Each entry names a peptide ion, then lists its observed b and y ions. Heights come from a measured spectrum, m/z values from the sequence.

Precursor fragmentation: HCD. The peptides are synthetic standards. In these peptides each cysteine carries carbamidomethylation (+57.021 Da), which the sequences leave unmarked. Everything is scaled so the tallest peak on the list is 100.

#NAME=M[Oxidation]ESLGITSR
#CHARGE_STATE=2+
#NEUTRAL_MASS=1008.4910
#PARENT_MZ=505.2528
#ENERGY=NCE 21
m/z: 175.119 | ab: 2 | label: y1
m/z: 262.151 | ab: 11 | label: y2
m/z: 277.085 | ab: 70 | label: b2
m/z: 323.698 | ab: 1 | label: y6^2+
m/z: 363.199 | ab: 54 | label: y3
m/z: 364.117 | ab: 26 | label: b3
m/z: 367.214 | ab: 1 | label: y7^2+
m/z: 476.283 | ab: 14 | label: y4
m/z: 477.201 | ab: 17 | label: b4
m/z: 533.304 | ab: 100 | label: y5
m/z: 534.223 | ab: 6 | label: b5
m/z: 646.388 | ab: 41 | label: y6
m/z: 647.307 | ab: 10 | label: b6
m/z: 733.420 | ab: 89 | label: y7
m/z: 748.355 | ab: 3 | label: b7
m/z: 862.463 | ab: 10 | label: y8

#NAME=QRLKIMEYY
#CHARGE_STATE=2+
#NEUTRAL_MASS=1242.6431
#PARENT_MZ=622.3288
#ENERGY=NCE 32
m/z: 182.081 | ab: 47 | label: y1
m/z: 263.677 | ab: 3 | label: b4^2+
m/z: 285.167 | ab: 16 | label: b2
m/z: 320.219 | ab: 4 | label: b5^2+
m/z: 345.145 | ab: 73 | label: y2
m/z: 385.739 | ab: 6 | label: b6^2+
m/z: 398.251 | ab: 12 | label: b3
m/z: 450.260 | ab: 20 | label: b7^2+
m/z: 526.346 | ab: 41 | label: b4
m/z: 531.792 | ab: 32 | label: b8^2+
m/z: 639.430 | ab: 46 | label: b5
m/z: 770.471 | ab: 44 | label: b6
m/z: 899.513 | ab: 100 | label: b7
m/z: 1062.576 | ab: 13 | label: b8

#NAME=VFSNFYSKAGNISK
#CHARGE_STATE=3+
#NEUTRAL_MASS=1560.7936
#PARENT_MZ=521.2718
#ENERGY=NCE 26
m/z: 147.113 | ab: 3 | label: y1
m/z: 234.145 | ab: 5 | label: y2
m/z: 247.144 | ab: 9 | label: b2
m/z: 334.176 | ab: 1 | label: b3
m/z: 359.216 | ab: 1 | label: y7^2+
m/z: 402.732 | ab: 1 | label: y8^2+
m/z: 484.264 | ab: 3 | label: y9^2+
m/z: 518.293 | ab: 3 | label: y5
m/z: 557.798 | ab: 8 | label: y10^2+
m/z: 589.330 | ab: 5 | label: y6
m/z: 595.287 | ab: 1 | label: b5
m/z: 614.820 | ab: 8 | label: y11^2+
m/z: 658.336 | ab: 100 | label: y12^2+
m/z: 717.425 | ab: 2 | label: y7
m/z: 731.870 | ab: 51 | label: y13^2+
m/z: 804.457 | ab: 7 | label: y8
m/z: 967.521 | ab: 7 | label: y9
m/z: 1114.589 | ab: 2 | label: y10

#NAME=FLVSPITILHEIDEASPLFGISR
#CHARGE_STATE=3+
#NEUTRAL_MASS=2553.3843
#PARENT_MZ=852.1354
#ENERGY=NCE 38
m/z: 175.119 | ab: 15 | label: y1
m/z: 261.160 | ab: 100 | label: b2
m/z: 375.235 | ab: 4 | label: y3
m/z: 432.257 | ab: 6 | label: y4
m/z: 579.325 | ab: 10 | label: y5
m/z: 692.409 | ab: 4 | label: y6
m/z: 785.897 | ab: 8 | label: y14^2+
m/z: 789.462 | ab: 27 | label: y7
m/z: 842.439 | ab: 3 | label: y15^2+
m/z: 876.494 | ab: 14 | label: y8
m/z: 947.531 | ab: 17 | label: y9
m/z: 1076.573 | ab: 20 | label: y10
m/z: 1191.600 | ab: 24 | label: y11
m/z: 1304.684 | ab: 27 | label: y12
m/z: 1433.727 | ab: 23 | label: y13
m/z: 1570.786 | ab: 26 | label: y14
m/z: 1683.870 | ab: 6 | label: y15

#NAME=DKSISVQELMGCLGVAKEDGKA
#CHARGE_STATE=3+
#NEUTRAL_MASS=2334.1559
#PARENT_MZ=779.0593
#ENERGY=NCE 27
m/z: 218.150 | ab: 10 | label: y2
m/z: 244.129 | ab: 76 | label: b2
m/z: 275.171 | ab: 41 | label: y3
m/z: 331.161 | ab: 24 | label: b3
m/z: 359.690 | ab: 6 | label: y7^2+
m/z: 390.198 | ab: 10 | label: y4
m/z: 437.735 | ab: 17 | label: y9^2+
m/z: 444.245 | ab: 32 | label: b4
m/z: 494.277 | ab: 10 | label: y10^2+
m/z: 500.769 | ab: 9 | label: b9^2+
m/z: 519.241 | ab: 7 | label: y5
m/z: 531.277 | ab: 8 | label: b5
m/z: 566.289 | ab: 9 | label: b10^2+
m/z: 574.292 | ab: 9 | label: y11^2+
m/z: 602.803 | ab: 27 | label: y12^2+
m/z: 630.346 | ab: 19 | label: b6
m/z: 647.336 | ab: 22 | label: y6
m/z: 668.323 | ab: 20 | label: y13^2+
m/z: 674.815 | ab: 9 | label: b12^2+
m/z: 718.373 | ab: 42 | label: y7
m/z: 724.865 | ab: 13 | label: y14^2+
m/z: 758.404 | ab: 15 | label: b7
m/z: 759.868 | ab: 6 | label: b14^2+
m/z: 789.387 | ab: 18 | label: y15^2+
m/z: 817.441 | ab: 16 | label: y8
m/z: 853.416 | ab: 33 | label: y16^2+
m/z: 874.463 | ab: 62 | label: y9
m/z: 887.447 | ab: 28 | label: b8
m/z: 902.950 | ab: 32 | label: y17^2+
m/z: 946.466 | ab: 92 | label: y18^2+
m/z: 973.490 | ab: 12 | label: b18^2+
m/z: 987.547 | ab: 22 | label: y10
m/z: 1000.531 | ab: 25 | label: b9
m/z: 1003.008 | ab: 37 | label: y19^2+
m/z: 1031.003 | ab: 26 | label: b19^2+
m/z: 1046.524 | ab: 100 | label: y20^2+
m/z: 1131.571 | ab: 11 | label: b10
m/z: 1147.578 | ab: 8 | label: y11
m/z: 1204.599 | ab: 24 | label: y12
m/z: 1335.640 | ab: 7 | label: y13

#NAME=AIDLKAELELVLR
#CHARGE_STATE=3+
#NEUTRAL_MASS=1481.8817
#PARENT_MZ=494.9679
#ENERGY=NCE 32
m/z: 175.119 | ab: 29 | label: y1
m/z: 185.128 | ab: 26 | label: b2
m/z: 288.203 | ab: 27 | label: y2
m/z: 300.155 | ab: 7 | label: b3
m/z: 387.271 | ab: 40 | label: y3
m/z: 500.355 | ab: 53 | label: y4
m/z: 535.832 | ab: 51 | label: y9^2+
m/z: 592.374 | ab: 26 | label: y10^2+
m/z: 629.398 | ab: 45 | label: y5
m/z: 649.888 | ab: 77 | label: y11^2+
m/z: 706.430 | ab: 10 | label: y12^2+
m/z: 741.414 | ab: 16 | label: b7
m/z: 742.482 | ab: 20 | label: y6
m/z: 871.525 | ab: 38 | label: y7
m/z: 942.562 | ab: 100 | label: y8
m/z: 1070.657 | ab: 10 | label: y9